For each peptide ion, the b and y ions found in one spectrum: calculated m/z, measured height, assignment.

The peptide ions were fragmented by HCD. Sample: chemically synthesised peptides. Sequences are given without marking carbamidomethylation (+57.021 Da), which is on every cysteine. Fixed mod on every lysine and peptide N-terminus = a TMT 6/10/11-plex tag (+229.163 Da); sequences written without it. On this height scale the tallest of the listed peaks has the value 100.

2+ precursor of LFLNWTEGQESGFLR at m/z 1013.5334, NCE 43
175.119 45 y1
288.203 7 y2
343.254 100 b1
435.271 4 y3
490.323 68 b2
492.293 9 y4
579.325 28 y5
603.407 24 b3
708.367 4 y6
717.450 31 b4
836.426 2 y7
893.448 19 y8
903.529 6 b5
1004.577 4 b6
1022.490 5 y9
1123.538 6 y10
1133.619 3 b7
1190.641 2 b8
1309.617 4 y11
1423.660 4 y12
1536.744 2 y13
1683.812 1 y14

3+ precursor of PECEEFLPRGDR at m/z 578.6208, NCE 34
175.119 100 y1
290.146 1 y2
300.664 14 y5^2+
347.167 11 y3
357.206 9 y6^2+
430.741 83 y7^2+
456.266 24 b2
495.262 41 y8^2+
559.783 3 y9^2+
600.321 9 y5
616.296 18 b3
639.798 21 y10^2+
694.348 3 b9^2+
704.320 4 y11^2+
713.405 2 y6
722.858 1 b10^2+
745.339 32 b4
780.372 80 b11^2+
860.474 1 y7
874.381 47 b5
1021.450 18 b6
1134.534 4 b7

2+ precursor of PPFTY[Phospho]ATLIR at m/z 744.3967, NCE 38
175.119 100 y1
288.203 31 y2
327.223 5 b1
401.287 15 y3
502.335 7 y4
571.344 18 b3
573.372 4 y5
581.289 5 y9^2+
672.392 21 b4
915.422 11 b5
917.449 11 y7
986.459 14 b6
1064.518 8 y8
1087.506 21 b7
1161.570 52 y9
1200.590 14 b8
1313.674 31 b9

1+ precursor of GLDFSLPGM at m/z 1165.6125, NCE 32
287.192 4 b1
304.133 6 y3
400.276 6 b2
417.217 1 y4
515.303 53 b3
662.371 27 b4
749.403 100 b5
862.487 68 b6
959.540 3 b7
1016.561 5 b8

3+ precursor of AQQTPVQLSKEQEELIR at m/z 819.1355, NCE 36
175.119 100 y1
301.207 56 b1
401.287 44 y3
429.266 44 b2
530.330 33 y4
557.324 56 b3
658.372 100 b4
659.372 33 y5
680.885 22 y9^2+
737.427 11 y10^2+
770.467 11 b10^2+
787.431 44 y6
801.457 11 y11^2+
834.988 22 b11^2+
854.493 33 b6
899.017 11 b12^2+
899.517 78 y13^2+
916.473 22 y7
950.041 22 y14^2+
963.538 22 b13^2+
982.552 22 b7
1014.070 33 y15^2+
1028.060 44 b14^2+
1078.100 22 y16^2+
1084.602 33 b15^2+
1141.144 44 b16^2+
1360.763 22 y9
1473.847 11 y10
1798.027 11 y13

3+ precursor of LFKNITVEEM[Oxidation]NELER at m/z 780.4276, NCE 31
175.119 61 y1
304.162 6 y2
343.254 30 b1
417.246 24 y3
424.294 24 b3^2+
481.315 57 b4^2+
490.323 11 b2
537.857 98 b5^2+
546.288 4 y4
588.381 100 b6^2+
637.915 57 b7^2+
660.331 13 y5
702.437 63 b8^2+
766.958 61 b9^2+
807.367 11 y6
840.476 13 b10^2+
897.497 9 b11^2+
925.480 7 y13^2+
936.409 13 y7
961.624 2 b4
962.018 28 b12^2+
999.014 22 y14^2+
1018.561 9 b13^2+
1065.452 20 y8
1074.708 4 b5
1083.082 26 b14^2+
1164.520 17 y9
1175.755 4 b6
1265.568 30 y10
1274.824 4 b7
1378.652 4 y11
1492.695 4 y12

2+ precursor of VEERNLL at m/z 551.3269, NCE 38
132.102 21 y1
245.186 18 y2
329.239 59 b1
372.216 93 b4^2+
429.238 97 b5^2+
458.281 100 b2
485.780 36 b6^2+
515.330 40 y4
587.324 70 b3
644.373 76 y5
743.425 5 b4
773.415 44 y6

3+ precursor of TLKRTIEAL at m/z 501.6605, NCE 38
132.102 100 y1
203.139 59 y2
331.218 24 b1
401.284 53 b3^2+
444.302 12 b2
479.334 12 b4^2+
529.858 6 b5^2+
530.340 12 y7^2+
586.882 29 y8^2+
650.921 41 b7^2+
686.440 12 b8^2+